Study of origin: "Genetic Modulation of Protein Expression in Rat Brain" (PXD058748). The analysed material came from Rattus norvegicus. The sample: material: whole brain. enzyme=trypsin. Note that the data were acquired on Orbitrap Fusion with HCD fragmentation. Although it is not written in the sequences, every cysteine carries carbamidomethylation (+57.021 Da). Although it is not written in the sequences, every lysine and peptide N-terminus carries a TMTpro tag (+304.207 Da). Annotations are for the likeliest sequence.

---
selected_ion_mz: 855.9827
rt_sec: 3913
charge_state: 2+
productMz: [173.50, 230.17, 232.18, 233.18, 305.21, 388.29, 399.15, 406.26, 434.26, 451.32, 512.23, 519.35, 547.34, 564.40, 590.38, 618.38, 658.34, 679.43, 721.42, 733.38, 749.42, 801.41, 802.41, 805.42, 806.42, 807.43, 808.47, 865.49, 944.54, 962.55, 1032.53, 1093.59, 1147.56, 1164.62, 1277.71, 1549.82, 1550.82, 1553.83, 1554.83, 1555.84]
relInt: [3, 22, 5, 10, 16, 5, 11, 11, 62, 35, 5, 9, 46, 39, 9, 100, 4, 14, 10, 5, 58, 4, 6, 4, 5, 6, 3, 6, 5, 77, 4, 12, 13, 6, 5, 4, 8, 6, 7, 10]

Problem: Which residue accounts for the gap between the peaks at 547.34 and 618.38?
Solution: The match is alanine (A): gap 71.04, residue mass 71.04.

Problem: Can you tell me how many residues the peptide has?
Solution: A total of 10 residues.

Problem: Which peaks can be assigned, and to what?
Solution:
cleaved tag 305.21
int. PGED 399.15
a1+ 406.26
b1+ 434.26
y1+ 451.32
int. PGEDL 512.23
a2+ 519.35
b2+ 547.34
y2+ 564.40
a3+ 590.38
b3+ 618.38
y3+ 679.43
a4+ 721.42
b4+ 749.42
y4+ 808.47
y5+ 865.49
y6-H2O+ 944.54
y6+ 962.55
b7+ 1032.53
y7+ 1093.59
b8+ 1147.56
y8+ 1164.62
y9+ 1277.71

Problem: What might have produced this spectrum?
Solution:
1) ELAMPGEDLK 99%

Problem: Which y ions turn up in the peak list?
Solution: y1, y2, y3, y4, y5, y6, y7, y8 and y9.

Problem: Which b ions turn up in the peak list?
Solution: b1, b2, b3, b4, b7 and b8.